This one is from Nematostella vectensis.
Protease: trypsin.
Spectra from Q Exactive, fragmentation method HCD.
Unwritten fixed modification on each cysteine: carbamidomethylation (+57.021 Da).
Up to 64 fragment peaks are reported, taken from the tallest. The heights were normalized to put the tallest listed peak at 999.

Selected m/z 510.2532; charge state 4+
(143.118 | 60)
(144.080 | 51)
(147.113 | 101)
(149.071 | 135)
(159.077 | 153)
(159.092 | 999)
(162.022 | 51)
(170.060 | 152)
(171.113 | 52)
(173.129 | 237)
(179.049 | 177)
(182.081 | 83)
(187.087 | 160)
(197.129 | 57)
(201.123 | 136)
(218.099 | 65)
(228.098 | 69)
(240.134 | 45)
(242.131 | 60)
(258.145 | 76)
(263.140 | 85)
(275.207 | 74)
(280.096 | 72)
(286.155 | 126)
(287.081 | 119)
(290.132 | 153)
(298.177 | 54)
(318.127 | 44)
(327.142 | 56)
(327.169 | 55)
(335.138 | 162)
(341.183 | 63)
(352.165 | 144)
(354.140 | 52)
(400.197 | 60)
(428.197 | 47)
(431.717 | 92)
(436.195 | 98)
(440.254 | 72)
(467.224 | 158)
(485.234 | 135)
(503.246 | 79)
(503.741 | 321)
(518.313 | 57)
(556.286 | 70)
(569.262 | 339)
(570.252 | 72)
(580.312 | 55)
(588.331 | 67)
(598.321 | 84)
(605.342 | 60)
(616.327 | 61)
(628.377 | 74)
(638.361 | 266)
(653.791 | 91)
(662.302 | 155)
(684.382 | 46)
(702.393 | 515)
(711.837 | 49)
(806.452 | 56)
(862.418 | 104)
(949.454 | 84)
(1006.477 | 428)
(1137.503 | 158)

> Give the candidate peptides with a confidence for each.
SASLSGIVWMGSCPSGWKK, confident, 99%

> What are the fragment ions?
143.118 = internal GI-CO | 147.113 = y1 | 159.077 = b2 | 159.092 = Imm-W | 171.113 = internal GI | 173.129 = internal SL-CO | 201.123 = internal SL | 228.098 = b3-H2O | 240.134 = internal LSG-H2O | 258.145 = internal LSG | 275.207 = y2 | 286.155 = internal VW | 290.132 = internal WM-CO | 318.127 = internal WM | 341.183 = b4-H2O | 431.717 = y7²⁺ | 485.234 = b6-H2O | 503.246 = b6 | 503.741 = y9²⁺ | 518.313 = y4 | 556.286 = internal PSGWK | 569.262 = y10²⁺ | 588.331 = a7 | 598.321 = b7-H2O | 605.342 = y5 | 616.327 = b7 | 653.791 = y11-NH3²⁺ | 662.302 = y11²⁺ | 684.382 = y6-H2O | 702.393 = y6 | 711.837 = y12²⁺ | 862.418 = y7 | 949.454 = y8 | 1006.477 = y9

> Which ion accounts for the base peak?
m/z 159.092 corresponds to Imm-W, i.e. the immonium ion of tryptophan.

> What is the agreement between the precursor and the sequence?
m/z calculated: 510.2526. Resulting error: +1.2 ppm.

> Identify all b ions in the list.
b2, b6 and b7.